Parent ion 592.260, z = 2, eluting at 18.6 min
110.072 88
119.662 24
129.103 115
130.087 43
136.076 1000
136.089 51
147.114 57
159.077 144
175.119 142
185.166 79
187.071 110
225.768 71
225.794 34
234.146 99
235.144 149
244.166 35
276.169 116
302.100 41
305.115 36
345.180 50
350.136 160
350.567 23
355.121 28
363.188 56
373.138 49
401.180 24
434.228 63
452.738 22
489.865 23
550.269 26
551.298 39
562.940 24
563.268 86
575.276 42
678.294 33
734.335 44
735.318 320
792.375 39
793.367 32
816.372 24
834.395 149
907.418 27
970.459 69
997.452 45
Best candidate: DAYVGDEAQ(+0.98)SK
ID confidence: 99%
Mods: deamidation on Q9
Calculated mass: 1182.5041 Da
Matched intensity: 67%
Cleavages seen: 9 of 10
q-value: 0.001
Ions assigned:
110.072 88 = none
119.662 24 = none
129.103 115 = y1-H2O
130.087 43 = y1-NH3
136.076 1000 = imm Y
136.089 51 = none
147.114 57 = y1
159.077 144 = a2
175.119 142 = none
185.166 79 = none
187.071 110 = b2
225.768 71 = none
225.794 34 = none
234.146 99 = y2
235.144 149 = none
244.166 35 = none
276.169 116 = none
302.100 41 = int GDE
305.115 36 = none
345.180 50 = y3-H2O
350.136 160 = b3
350.567 23 = none
355.121 28 = none
363.188 56 = y3
373.138 49 = int GDEA
401.180 24 = none
434.228 63 = y4
452.738 22 = none
489.865 23 = none
550.269 26 = none
551.298 39 = none
562.940 24 = none
563.268 86 = y5
575.276 42 = none
678.294 33 = y6
734.335 44 = none
735.318 320 = y7
792.375 39 = none
793.367 32 = none
816.372 24 = y8-H2O
834.395 149 = y8
907.418 27 = none
970.459 69 = none
997.452 45 = y9

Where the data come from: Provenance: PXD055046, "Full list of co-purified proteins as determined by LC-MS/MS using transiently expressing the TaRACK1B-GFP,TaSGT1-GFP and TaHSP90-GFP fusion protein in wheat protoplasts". Species of origin: Triticum aestivum. Conditions of this sample: material: protoplasts; genotype: transient expression of TaSGT1-GFP; treatment: bait TaSGT1-GFP; time: 16 h after transfection; extract: immunoprecipitation eluate. Enzymatic digestion was performed using trypsin. Frag. method: HCD.